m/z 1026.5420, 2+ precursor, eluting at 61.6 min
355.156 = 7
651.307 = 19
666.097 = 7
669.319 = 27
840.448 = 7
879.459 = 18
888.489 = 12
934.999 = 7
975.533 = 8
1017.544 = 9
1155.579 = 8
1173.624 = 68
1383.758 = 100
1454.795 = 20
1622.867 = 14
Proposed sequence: SPSTGPAAPIPTSPSTSGGRVK
Conf.: 90%
Lower-ranked matches: -
Calculated monoisotopic mass: 2051.0647 Da
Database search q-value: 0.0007
Peptide ends: one end was not made by the enzyme
Order not shown by the fragments: S1-T4, P6-A7, P9-I10, P11-T12, P14-K22
Peak annotations:
mz,ion
888.489,y9
975.533,y10
1173.624,y12
1383.758,y14
1454.795,y15
1622.867,y17
840.448,y18^2+
669.319,b8
879.459,b10
355.156,b4-H2O
651.307,b8-H2O
1017.544,precursor-H2O^2+

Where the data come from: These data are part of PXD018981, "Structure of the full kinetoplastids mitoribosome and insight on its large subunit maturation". Species listed for the study: Leishmania tarentolae and Trypanosoma cruzi cruzi. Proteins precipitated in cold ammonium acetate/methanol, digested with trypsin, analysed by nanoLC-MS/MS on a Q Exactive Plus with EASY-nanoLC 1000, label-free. Enzyme used for proteolysis: trypsin.